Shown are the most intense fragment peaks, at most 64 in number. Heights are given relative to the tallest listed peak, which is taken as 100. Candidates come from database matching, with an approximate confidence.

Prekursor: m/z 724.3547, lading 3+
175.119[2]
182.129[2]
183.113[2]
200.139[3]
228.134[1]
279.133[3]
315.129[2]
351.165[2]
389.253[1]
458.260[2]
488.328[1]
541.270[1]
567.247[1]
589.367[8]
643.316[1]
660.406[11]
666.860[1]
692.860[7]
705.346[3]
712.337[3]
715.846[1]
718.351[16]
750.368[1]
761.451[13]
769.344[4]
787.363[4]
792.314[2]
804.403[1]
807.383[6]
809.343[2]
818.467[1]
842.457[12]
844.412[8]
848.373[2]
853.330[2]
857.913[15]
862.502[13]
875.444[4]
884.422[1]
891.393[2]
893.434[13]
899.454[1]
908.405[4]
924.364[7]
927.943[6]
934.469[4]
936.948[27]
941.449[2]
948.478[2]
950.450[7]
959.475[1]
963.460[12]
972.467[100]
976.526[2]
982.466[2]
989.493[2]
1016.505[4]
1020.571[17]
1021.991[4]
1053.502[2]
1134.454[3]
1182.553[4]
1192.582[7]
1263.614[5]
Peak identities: 175.119: y1, 389.253: y3, 589.367: y5, 660.406: y6, 761.451: y7, 862.502: y8, 1020.571: y10, 643.316: y13++, 692.860: y14++, 750.368: y15++, 807.383: y16++, 857.913: y17++, 893.434: y18++, 936.948: y19++, 972.467: y20++, 1021.991: y21++, 228.134: b2, 787.363: b8, 884.422: y18-H2O++, 927.943: y19-H2O++, 963.460: y20-H2O++, 541.270: b6-NH3, 769.344: b8-H2O, 1134.454: b12-NH3, 200.139: a2, 718.351: p-H2O+++
Candidate: QVASATNDVAGDGTTTATVLTR and a sodium ion in place of a proton (+21.982 Da), position not fixed by the fragments
Certainty: 0.90
Runners-up: -
From protein: Uncharacterized protein (PPAR00522_LOCUS16354, A0A7S0V829) | Observed mass: 2170.042 Da

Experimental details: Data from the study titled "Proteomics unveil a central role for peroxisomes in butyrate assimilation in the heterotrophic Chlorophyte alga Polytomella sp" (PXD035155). Source species: Polytomella sp. SAG 198.80. Recorded for this sample: strain: SAG 198.80; material: cells; medium: HBP medium with butyrate (1 gC/L); time: exponential growth phase. Digestion enzyme: trypsin. Note that the instrument was Q Exactive HF.